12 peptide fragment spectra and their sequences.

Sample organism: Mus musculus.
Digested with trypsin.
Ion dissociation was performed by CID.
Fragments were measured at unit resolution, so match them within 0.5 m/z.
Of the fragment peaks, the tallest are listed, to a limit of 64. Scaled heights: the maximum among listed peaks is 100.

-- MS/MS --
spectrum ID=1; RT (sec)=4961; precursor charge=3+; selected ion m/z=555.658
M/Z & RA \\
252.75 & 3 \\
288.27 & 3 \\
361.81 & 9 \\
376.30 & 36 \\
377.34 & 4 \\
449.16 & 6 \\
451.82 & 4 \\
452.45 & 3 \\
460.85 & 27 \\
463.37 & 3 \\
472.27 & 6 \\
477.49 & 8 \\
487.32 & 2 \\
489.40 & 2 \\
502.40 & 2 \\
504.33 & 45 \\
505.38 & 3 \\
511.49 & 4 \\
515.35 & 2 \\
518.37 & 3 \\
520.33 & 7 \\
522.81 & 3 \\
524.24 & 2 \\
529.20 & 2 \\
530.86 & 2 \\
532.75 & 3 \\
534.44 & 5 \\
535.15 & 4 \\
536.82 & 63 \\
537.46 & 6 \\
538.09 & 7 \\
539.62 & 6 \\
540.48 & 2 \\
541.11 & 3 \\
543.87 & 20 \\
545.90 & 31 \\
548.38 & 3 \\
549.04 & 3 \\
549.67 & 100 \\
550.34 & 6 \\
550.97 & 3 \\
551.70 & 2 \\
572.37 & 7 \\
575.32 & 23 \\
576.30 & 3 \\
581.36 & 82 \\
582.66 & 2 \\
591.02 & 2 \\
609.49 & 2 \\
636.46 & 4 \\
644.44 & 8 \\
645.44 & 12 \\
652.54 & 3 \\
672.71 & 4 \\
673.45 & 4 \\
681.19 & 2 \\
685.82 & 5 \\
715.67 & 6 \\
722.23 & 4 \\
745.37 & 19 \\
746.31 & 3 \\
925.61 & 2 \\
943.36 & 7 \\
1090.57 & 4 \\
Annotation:
376.30 → y1
504.33 → y2
575.32 → y3
361.81 → y4(2+)
460.85 → y6(2+)
515.35 → b3
644.44 → b4
745.37 → b5
472.27 → b7(2+)
1090.57 → b8
545.90 → b8(2+)
581.36 → b9(2+)
645.44 → b10(2+)
536.82 → b8-H2O(2+)
549.67 → precursor-H2O(3+)
377.34 → y1+i
505.38 → y2+i
576.30 → y3+i
746.31 → b5+i
Interpretation: (+229.16)-ATLETPTFAQK(+229.16) - near certain
Molecular formula: C70[13C]8H127N15[15N]2O22
Calculated mass: 1663.9551 Da
Intensity explained: 72%
From protein: GTPase-activating Rap/Ran-GAP domain-like protein 3 (Garnl3, Q3V0G7)

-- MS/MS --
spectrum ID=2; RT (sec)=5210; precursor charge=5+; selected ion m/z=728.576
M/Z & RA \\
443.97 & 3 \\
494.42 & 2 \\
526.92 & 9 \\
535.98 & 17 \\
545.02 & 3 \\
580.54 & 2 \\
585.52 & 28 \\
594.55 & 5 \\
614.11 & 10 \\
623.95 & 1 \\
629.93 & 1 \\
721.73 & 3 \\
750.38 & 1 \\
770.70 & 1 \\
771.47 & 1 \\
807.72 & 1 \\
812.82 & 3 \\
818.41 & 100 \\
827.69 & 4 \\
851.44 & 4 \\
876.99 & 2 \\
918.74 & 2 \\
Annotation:
827.69 → y14(2+)
818.41 → y21(3+)
851.44 → y22(3+)
443.97 → b5(2+)
545.02 → b7(2+)
594.55 → b8(2+)
535.98 → b7-H2O(2+)
Interpretation: (+229.16)-HYNLETTVPQVNNFVIFEGFFAHQHPPAR - very likely
Molecular formula: C167[13C]4H245N44[15N]O44
Calculated mass: 3637.8422 Da
Intensity explained: 67%
From protein: Isoform 2 of Alpha-tubulin N-acetyltransferase 1 (Atat1, Q8K341-2)

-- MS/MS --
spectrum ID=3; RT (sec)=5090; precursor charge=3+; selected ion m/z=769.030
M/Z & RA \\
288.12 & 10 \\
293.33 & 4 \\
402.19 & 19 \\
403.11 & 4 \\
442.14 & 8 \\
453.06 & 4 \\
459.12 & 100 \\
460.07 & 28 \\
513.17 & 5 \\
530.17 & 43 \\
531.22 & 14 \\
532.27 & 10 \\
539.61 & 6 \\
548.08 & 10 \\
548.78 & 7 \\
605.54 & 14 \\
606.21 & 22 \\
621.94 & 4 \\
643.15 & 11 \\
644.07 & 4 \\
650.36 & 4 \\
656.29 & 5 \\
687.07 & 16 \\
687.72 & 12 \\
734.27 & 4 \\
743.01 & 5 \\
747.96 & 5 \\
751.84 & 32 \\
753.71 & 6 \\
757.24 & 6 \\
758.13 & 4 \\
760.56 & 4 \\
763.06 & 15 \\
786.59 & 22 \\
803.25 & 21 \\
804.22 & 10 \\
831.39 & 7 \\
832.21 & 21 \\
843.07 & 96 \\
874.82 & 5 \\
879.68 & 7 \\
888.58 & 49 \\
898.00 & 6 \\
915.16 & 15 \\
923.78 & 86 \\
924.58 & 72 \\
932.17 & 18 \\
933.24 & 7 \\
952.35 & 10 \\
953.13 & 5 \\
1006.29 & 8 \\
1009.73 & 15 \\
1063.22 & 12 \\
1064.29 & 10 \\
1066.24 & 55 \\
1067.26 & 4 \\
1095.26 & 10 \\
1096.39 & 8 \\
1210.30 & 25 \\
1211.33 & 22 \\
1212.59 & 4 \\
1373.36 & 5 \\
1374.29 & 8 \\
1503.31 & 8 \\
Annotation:
288.12 → y2
402.19 → y3
459.12 → y4
530.17 → y5
643.15 → y6
803.25 → y7
932.17 → y8
1095.26 → y9
548.08 → y9(2+)
621.94 → y10(2+)
650.36 → y11(2+)
1006.29 → b6
1063.22 → b7
1210.30 → b8
606.21 → b8(2+)
1373.36 → b9
687.07 → b9(2+)
751.84 → b10(2+)
832.21 → b11(2+)
888.58 → b12(2+)
923.78 → b13(2+)
952.35 → b14(2+)
1009.73 → b15(2+)
1066.24 → b16(2+)
442.14 → y4-NH3
513.17 → y5-NH3
734.27 → a4
763.06 → precursor-H2O(3+)
403.11 → y3+i
460.07 → y4+i
531.22 → y5+i
644.07 → y6+i
804.22 → y7+i
933.24 → y8+i
1064.29 → b7+i
1096.39 → y9+i
1211.33 → b8+i
Interpretation: (+229.16)-FQQEDEGFYEC(+57.02)IAGNLR - near certain
Molecular formula: C98[13C]4H150N25[15N]O33S
Calculated mass: 2304.0684 Da
Intensity explained: 68%
From protein: Contactin-6 (Cntn6, Q9JMB8)

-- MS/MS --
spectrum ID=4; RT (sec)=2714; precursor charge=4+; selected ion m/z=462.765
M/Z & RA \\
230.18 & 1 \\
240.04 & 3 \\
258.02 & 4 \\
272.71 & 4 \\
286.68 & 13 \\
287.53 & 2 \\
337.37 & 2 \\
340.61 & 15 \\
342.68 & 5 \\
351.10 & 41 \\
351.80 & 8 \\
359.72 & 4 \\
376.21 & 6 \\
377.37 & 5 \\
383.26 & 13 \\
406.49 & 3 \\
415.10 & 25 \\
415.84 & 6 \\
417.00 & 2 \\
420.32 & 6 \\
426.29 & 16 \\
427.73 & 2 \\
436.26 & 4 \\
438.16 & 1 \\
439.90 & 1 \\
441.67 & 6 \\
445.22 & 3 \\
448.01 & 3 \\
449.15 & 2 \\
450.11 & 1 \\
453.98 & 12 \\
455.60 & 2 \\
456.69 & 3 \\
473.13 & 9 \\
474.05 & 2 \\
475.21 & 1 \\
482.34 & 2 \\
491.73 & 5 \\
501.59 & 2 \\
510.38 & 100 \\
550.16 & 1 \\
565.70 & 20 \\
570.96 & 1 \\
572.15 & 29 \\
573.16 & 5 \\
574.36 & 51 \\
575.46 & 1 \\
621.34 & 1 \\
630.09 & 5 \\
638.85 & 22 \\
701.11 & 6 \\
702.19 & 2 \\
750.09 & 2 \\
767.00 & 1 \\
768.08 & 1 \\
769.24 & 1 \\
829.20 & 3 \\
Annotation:
376.21 → y1
510.38 → y7(2+)
340.61 → y7(3+)
574.36 → y8(2+)
383.26 → y8(3+)
426.29 → y9(3+)
473.13 → b2
701.11 → b4
351.10 → b4(2+)
829.20 → b5
415.10 → b5(2+)
445.22 → a2
286.68 → y3(2+) or b3(2+)
565.70 → y8-NH3(2+) or y8-H2O(2+)
572.15 → b3 or y3
638.85 → b9(2+) or y9(2+)
474.05 → b2+i
702.19 → b4+i
Interpretation: (+229.16)-ENVEQPNHVPVK(+229.16) - near certain
Molecular formula: C76[13C]8H136N20[15N]2O24
Calculated mass: 1847.0307 Da
Intensity explained: 76%
From protein: Inactive phospholipase C-like protein 2 (Plcl2, Q8K394)

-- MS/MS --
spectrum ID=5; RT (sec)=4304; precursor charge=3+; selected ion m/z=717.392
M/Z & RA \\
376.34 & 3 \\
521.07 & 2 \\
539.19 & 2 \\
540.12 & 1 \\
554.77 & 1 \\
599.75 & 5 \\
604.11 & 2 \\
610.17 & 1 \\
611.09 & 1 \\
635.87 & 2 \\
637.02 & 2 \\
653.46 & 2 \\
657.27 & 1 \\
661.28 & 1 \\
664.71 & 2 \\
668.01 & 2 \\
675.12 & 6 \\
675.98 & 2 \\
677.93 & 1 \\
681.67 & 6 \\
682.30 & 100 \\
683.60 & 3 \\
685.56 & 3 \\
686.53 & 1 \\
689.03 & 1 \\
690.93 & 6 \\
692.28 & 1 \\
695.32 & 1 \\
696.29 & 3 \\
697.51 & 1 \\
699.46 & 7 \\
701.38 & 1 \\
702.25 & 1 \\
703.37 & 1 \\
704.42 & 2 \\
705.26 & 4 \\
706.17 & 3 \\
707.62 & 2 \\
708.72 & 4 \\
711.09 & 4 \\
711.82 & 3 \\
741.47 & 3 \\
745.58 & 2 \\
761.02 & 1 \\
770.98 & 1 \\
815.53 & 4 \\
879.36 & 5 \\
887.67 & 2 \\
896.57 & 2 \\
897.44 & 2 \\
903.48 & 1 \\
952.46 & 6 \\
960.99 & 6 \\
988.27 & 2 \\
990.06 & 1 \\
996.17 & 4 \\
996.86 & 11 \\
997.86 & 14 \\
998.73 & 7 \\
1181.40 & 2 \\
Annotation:
376.34 → y1
741.47 → y4
952.46 → y6
Interpretation: (+229.16)-YQFFNLRPNMAYK(+229.16) - very likely
Molecular formula: C96[13C]8H154N22[15N]2O23S
Calculated mass: 2149.1548 Da
Intensity explained: 4%
From protein: RIMS-binding protein 2 (Rimbp2, Q80U40)

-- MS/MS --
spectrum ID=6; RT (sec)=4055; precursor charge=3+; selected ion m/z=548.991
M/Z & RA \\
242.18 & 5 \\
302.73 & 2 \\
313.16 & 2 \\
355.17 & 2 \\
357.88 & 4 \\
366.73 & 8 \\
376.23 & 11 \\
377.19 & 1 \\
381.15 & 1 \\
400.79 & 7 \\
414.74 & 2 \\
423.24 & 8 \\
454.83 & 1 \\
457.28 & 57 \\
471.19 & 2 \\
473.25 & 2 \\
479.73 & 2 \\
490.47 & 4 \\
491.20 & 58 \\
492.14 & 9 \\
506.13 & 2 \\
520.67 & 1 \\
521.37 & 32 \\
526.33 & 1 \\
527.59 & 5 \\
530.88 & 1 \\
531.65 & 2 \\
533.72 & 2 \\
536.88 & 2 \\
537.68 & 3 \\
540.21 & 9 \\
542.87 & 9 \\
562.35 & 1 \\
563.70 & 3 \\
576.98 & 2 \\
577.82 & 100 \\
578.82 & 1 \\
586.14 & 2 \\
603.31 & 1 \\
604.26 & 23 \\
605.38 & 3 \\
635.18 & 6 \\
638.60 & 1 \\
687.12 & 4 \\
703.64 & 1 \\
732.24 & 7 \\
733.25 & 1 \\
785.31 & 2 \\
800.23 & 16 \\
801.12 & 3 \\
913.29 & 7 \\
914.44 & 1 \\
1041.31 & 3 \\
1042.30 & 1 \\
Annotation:
376.23 → y1
491.20 → y2
604.26 → y3
732.24 → y4
366.73 → y4(2+)
423.24 → y5(2+)
687.12 → b4
800.23 → b5
400.79 → b5(2+)
913.29 → b6
457.28 → b6(2+)
1041.31 → b7
521.37 → b7(2+)
577.82 → b8(2+)
635.18 → b9(2+)
586.14 → y3-H2O
542.87 → precursor-H2O(3+)
377.19 → y1+i
492.14 → y2+i
605.38 → y3+i
733.25 → y4+i
801.12 → b5+i
914.44 → b6+i
1042.30 → b7+i
Interpretation: (+229.16)-DNEVLLQIDK(+229.16) - near certain
Molecular formula: C67[13C]8H127N15[15N]2O23
Calculated mass: 1643.9500 Da
Intensity explained: 85%
From protein: TBC1 domain family member 13 (Tbc1d13, Q8R3D1)

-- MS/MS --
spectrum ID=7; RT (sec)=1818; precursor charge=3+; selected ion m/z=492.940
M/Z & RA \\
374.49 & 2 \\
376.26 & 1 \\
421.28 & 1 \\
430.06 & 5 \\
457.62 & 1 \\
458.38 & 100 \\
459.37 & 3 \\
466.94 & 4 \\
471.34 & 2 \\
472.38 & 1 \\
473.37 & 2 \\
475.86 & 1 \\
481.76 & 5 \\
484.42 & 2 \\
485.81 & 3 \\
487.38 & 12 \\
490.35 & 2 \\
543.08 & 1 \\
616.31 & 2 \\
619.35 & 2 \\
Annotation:
473.37 → y2-NH3
Interpretation: (+229.16)-SVAENQENK(+229.16) - very likely
Molecular formula: C56[13C]8H107N15[15N]2O22
Calculated mass: 1475.7986 Da
Intensity explained: 1%
From protein: Mediator of RNA polymerase II transcription subunit 17 (Med17, Q8VCD5)

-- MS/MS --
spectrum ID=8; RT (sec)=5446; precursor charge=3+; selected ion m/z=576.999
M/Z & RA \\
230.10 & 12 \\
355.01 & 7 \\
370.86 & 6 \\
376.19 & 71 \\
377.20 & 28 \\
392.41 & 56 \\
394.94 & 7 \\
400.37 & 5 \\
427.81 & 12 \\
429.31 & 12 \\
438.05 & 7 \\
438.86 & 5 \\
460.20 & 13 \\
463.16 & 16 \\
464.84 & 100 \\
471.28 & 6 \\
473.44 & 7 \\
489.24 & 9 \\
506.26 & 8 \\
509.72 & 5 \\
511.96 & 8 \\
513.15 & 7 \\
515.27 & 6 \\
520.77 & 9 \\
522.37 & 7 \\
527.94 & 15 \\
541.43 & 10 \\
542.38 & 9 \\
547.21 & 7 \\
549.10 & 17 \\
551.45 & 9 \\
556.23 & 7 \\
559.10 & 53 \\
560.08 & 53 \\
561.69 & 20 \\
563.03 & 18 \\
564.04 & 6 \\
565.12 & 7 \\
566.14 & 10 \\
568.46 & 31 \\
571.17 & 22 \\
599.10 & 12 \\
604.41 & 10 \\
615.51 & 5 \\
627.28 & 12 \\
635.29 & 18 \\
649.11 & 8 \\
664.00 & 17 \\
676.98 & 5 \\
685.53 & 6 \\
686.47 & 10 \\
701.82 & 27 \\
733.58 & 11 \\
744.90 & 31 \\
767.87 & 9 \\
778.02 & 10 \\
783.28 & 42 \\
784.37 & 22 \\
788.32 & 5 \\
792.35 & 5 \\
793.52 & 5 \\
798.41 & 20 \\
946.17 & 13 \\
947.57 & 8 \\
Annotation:
460.20 → y4
686.47 → y6
783.28 → y7
392.41 → y7(2+)
427.81 → y8(2+)
471.28 → y9(2+)
515.27 → b3
788.32 → b5
946.17 → b7
522.37 → b8(2+)
635.29 → b10(2+)
778.02 → b13(2+)
464.84 → b7-H2O(2+)
571.17 → precursor-H2O(3+)
784.37 → y7+i
Interpretation: (+229.16)-VADSWSAPILTLAR - near certain
Molecular formula: C76[13C]4H130N19[15N]O22
Calculated mass: 1727.9773 Da
Intensity explained: 33%
From protein: RUN and FYVE domain-containing protein 1 (Rufy1, Q8BIJ7)

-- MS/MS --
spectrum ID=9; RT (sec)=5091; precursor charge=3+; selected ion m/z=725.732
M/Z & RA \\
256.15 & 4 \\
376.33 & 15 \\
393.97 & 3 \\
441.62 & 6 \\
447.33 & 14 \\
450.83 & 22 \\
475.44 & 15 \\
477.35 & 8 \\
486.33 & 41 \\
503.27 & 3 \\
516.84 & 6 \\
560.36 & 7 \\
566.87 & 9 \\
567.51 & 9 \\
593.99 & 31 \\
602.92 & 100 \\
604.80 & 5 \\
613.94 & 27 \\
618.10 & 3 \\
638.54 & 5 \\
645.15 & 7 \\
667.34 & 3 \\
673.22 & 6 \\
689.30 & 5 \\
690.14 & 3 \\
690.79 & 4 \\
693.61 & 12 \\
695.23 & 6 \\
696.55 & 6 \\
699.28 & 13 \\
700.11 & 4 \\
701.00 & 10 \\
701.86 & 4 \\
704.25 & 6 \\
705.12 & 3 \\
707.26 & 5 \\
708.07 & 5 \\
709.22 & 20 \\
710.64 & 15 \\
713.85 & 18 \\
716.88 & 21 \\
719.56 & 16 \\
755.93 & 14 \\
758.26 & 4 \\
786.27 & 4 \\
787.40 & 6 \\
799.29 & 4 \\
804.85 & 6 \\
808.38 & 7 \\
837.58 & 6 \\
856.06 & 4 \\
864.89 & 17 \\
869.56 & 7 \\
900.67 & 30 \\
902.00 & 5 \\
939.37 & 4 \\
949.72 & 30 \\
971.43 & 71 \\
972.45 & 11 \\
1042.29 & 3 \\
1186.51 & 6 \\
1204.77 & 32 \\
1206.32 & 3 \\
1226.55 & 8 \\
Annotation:
376.33 → y1
447.33 → y2
560.36 → y3
949.72 → y6
475.44 → y6(2+)
1204.77 → y9
602.92 → y9(2+)
638.54 → y10(2+)
450.83 → b10(2+)
971.43 → b11
486.33 → b11(2+)
1226.55 → b14
613.94 → b14(2+)
864.89 → b18(2+)
477.35 → b11-H2O(2+)
900.67 → b19(2+) or b10
972.45 → b11+i
Interpretation: (+229.16)-GLGGSGGAGGAPGTPYELAK(+229.16) - very likely
Molecular formula: C90[13C]8H157N23[15N]2O30
Calculated mass: 2174.1737 Da
Intensity explained: 56%
From protein: Proline-rich protein 12 (Prr12, E9PYL2)

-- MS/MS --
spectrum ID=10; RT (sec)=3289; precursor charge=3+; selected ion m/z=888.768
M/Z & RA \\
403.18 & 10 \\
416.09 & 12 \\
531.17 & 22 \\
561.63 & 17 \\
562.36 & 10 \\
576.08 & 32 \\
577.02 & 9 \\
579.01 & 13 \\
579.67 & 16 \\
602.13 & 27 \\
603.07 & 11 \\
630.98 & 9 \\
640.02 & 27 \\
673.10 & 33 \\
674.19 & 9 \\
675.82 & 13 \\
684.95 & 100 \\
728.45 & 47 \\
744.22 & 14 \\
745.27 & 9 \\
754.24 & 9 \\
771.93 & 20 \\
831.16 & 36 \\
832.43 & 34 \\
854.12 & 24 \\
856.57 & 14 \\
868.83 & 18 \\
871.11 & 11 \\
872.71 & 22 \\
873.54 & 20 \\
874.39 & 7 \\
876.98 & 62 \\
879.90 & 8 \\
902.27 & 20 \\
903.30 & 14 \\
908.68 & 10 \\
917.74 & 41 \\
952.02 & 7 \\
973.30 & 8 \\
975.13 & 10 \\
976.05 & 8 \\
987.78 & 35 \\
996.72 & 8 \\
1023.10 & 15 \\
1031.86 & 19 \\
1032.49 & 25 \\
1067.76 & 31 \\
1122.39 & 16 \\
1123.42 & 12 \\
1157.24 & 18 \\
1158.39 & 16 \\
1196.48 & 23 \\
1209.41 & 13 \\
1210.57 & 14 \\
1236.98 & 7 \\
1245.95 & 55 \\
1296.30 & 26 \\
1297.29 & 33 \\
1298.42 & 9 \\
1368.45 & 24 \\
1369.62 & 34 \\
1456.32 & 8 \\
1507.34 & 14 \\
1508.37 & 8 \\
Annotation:
531.17 → y4
602.13 → y5
744.22 → y7
902.27 → y9
973.30 → y10
1157.24 → y12
579.67 → y12(2+)
1368.45 → y14
684.95 → y14(2+)
728.45 → y15(2+)
771.93 → y16(2+)
416.09 → b2
576.08 → b3
975.13 → b8
1209.41 → b10
1296.30 → b11
1507.34 → b13
754.24 → b13(2+)
1031.86 → b20(2+)
1067.76 → b21(2+)
1245.95 → b24(2+)
872.71 → b16-H2O(2+)
952.02 → b18-H2O(2+)
673.10 → y6 or b4
831.16 → y8 or b6
917.74 → y19(2+) or b17(2+)
1122.39 → b9 or b22-H2O(2+)
577.02 → b3+i
603.07 → y5+i
903.30 → y9+i
976.05 → b8+i
1158.39 → y12+i
1508.37 → b13+i
Interpretation: (+229.16)-SVC(+57.02)PGTSGFSSPNPSAASAAAQEVR - near certain
Molecular formula: C108[13C]4H179N32[15N]O40S
Calculated mass: 2663.2812 Da
Intensity explained: 58%
From protein: Cullin-4B (Cul4b, A2A432)

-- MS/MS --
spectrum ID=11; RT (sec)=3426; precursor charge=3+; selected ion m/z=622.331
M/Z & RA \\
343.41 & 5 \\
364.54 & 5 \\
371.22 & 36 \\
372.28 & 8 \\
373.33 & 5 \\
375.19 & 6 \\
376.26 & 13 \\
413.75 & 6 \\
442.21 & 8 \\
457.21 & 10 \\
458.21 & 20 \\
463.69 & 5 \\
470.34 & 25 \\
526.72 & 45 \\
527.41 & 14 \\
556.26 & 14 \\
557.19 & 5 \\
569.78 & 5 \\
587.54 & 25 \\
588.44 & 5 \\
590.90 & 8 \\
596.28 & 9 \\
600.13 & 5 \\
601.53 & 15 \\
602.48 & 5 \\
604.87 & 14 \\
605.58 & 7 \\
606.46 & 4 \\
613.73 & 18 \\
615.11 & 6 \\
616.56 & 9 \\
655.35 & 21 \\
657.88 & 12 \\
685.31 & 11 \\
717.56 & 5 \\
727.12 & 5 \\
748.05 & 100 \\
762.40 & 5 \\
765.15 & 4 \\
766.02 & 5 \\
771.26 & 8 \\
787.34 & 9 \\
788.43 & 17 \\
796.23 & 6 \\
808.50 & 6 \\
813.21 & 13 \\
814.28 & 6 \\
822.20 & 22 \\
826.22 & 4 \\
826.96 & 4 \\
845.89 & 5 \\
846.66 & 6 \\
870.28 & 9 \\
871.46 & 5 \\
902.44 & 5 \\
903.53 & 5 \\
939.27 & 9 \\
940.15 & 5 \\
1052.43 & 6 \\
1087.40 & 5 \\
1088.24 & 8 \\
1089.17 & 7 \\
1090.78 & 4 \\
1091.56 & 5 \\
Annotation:
371.22 → y3
442.21 → y4
556.26 → y5
685.31 → y6
463.69 → y8(2+)
569.78 → y10(2+)
470.34 → b6(2+)
1052.43 → b7
526.72 → b7(2+)
590.90 → b8(2+)
655.35 → b9(2+)
748.05 → b11(2+)
845.89 → b13(2+)
787.34 → b12-H2O(2+)
616.56 → precursor-H2O(3+)
372.28 → y3+i
557.19 → y5+i
Interpretation: (+229.16)-C(+57.02)SSYVLLQENAPVR - very likely
Molecular formula: C78[13C]4H134N21[15N]O25S
Calculated mass: 1863.9716 Da
Intensity explained: 45%
From protein: Polynucleotide 5'-hydroxyl-kinase NOL9 (Nol9, Q3TZX8)

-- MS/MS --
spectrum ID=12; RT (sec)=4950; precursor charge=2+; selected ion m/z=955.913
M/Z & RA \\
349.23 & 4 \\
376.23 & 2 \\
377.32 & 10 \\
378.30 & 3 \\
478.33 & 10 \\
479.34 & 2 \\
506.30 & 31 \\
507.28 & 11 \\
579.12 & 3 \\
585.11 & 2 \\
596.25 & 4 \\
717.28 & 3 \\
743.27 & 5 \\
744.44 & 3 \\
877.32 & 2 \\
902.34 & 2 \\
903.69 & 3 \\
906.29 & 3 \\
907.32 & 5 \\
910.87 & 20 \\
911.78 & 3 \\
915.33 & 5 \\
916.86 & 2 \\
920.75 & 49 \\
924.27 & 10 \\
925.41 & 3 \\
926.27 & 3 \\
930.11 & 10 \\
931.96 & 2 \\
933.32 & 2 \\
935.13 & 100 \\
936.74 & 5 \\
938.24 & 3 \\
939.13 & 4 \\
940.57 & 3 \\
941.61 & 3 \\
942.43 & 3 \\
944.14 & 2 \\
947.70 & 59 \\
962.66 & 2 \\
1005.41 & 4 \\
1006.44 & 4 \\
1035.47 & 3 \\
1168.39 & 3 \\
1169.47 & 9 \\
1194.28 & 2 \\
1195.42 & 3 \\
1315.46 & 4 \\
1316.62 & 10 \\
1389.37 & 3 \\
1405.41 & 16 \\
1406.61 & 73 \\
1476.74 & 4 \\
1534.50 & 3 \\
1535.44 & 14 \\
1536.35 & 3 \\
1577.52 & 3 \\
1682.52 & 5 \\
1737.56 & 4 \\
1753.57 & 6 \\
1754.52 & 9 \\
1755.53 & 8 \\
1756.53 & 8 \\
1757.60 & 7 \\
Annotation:
596.25 → y4
743.27 → y5
906.29 → y6
1405.41 → y10
1534.50 → y11
377.32 → b1
506.30 → b2
717.28 → b4
877.32 → b5
1005.41 → b6
1168.39 → b7
1315.46 → b8
579.12 → y4-NH3
349.23 → a1
478.33 → a2
378.30 → b1+i
507.28 → b2+i
744.44 → y5+i
Interpretation: (+229.16)-FEPNC(+57.02)QYFC(+57.02)TC(+57.02)R - near certain
Molecular formula: C79[13C]4H120N21[15N]O24S3
Calculated mass: 1909.8113 Da
Intensity explained: 20%
From protein: CCN family member 3 (Ccn3, Q64299)